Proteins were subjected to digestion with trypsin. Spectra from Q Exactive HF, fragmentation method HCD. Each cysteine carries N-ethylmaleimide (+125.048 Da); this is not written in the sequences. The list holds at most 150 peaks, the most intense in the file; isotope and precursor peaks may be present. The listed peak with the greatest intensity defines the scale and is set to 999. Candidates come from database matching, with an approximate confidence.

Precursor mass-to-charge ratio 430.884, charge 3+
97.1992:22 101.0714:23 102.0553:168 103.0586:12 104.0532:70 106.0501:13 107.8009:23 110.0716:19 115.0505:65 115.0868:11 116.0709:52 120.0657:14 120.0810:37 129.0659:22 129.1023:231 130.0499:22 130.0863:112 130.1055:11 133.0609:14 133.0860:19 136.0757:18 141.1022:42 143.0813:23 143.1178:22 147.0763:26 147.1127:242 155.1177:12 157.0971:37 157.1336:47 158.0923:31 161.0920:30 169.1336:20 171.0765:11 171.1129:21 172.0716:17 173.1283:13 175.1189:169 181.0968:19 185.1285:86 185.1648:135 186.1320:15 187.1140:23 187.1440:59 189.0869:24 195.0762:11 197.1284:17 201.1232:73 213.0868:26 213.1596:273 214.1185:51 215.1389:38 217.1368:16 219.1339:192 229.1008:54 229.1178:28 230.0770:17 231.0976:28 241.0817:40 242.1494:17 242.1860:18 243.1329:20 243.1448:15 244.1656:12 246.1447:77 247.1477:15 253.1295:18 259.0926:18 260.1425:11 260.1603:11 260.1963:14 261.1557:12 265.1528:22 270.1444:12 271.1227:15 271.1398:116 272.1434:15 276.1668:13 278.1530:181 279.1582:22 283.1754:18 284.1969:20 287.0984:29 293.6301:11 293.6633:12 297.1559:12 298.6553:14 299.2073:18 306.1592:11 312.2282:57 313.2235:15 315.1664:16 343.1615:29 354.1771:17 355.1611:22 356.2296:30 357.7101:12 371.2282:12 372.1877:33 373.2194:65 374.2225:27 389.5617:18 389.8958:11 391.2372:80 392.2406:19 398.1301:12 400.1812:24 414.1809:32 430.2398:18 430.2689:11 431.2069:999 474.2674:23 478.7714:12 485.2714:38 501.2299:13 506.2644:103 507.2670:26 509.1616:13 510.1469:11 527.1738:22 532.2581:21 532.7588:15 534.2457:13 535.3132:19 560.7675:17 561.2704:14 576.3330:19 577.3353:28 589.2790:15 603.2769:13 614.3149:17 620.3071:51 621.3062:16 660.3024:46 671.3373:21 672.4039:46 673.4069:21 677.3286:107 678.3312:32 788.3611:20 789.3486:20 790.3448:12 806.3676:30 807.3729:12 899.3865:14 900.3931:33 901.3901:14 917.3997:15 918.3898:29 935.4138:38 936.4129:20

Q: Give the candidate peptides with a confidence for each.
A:
  LK(+114.04)EEGNDLMK (prob. 0.99)

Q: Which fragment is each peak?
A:
147.1127	y1
278.1530	y2
391.2372	y3
506.2644	y4
620.3071	y5
677.3286	y6
806.3676	y7
935.4138	y8
589.2790	y9^2+
356.2296	b2
485.2714	b3
614.3149	b4
671.3373	b5
129.1023	y1-H2O
130.0863	y1-NH3
260.1425	y2-H2O
603.2769	y5-NH3
660.3024	y6-NH3
788.3611	y7-H2O
789.3486	y7-NH3
917.3997	y8-H2O
918.3898	y8-NH3
298.6553	b4-H2O^2+
287.0984	internal GND
343.1615	internal NDL
400.1812	internal GNDL
501.2299	internal K(+114.04)EE
102.0553	E immonium
104.0532	M immonium
103.0586	E immonium isotope
130.1055	y1-H2O isotope
279.1582	y2 isotope
392.2406	y3 isotope
507.2670	y4 isotope
621.3062	y5 isotope
678.3312	y6 isotope
790.3448	y7-NH3 isotope
807.3729	y7 isotope
936.4129	y8 isotope

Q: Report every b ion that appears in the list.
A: b2, b3, b4 and b5.